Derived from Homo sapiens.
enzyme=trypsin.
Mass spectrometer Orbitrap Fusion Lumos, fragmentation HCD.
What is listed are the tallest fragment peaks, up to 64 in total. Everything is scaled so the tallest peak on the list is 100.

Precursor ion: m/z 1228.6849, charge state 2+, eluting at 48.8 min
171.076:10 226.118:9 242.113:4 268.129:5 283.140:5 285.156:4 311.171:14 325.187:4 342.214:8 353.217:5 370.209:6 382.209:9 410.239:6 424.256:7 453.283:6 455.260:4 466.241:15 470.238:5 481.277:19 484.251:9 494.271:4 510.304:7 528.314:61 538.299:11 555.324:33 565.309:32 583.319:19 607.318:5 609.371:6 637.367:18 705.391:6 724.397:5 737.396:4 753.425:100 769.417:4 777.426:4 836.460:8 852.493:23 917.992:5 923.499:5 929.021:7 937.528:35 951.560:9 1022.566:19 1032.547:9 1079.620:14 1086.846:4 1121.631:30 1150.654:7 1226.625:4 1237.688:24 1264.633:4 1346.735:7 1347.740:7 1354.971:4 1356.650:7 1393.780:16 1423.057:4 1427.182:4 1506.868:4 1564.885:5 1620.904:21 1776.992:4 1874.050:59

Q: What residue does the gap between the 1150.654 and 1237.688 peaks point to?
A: With a residue mass of 87.032, serine (S) matches the gap of 87.034.

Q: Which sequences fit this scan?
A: AGAGLGGVPGVGGLGVSAGAVVPQPGAGVK
How sure: firm, 99%
Also possible: none in contention

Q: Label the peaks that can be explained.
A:
528.314 → y6
753.425 → y8
852.493 → y9
951.560 → y10
1079.620 → y12
1150.654 → y13
1237.688 → y14
1393.780 → y16
1506.868 → y17
1620.904 → y19
1776.992 → y21
1874.050 → y22
937.528 → y22^2
370.209 → b5
484.251 → b7
583.319 → b8
737.396 → b10
836.460 → b11
929.021 → y22-NH3^2
466.241 → b7-H2O
565.309 → b8-H2O
342.214 → a5
555.324 → a8
226.118 → internal PQ
283.140 → internal QPG
285.156 → internal GLGG
311.171 → internal GGVP
325.187 → internal VPQ
353.217 → internal VPGV
382.209 → internal PGAGV
424.256 → internal VVPQ
481.277 → internal PGVGGL

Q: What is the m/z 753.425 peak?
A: The identity of the m/z 753.425 peak is y8: the last 8 residues (PQPGAGVK), charge 1+.

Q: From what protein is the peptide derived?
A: Elastin (ELN, P15502), residues 108 to 137.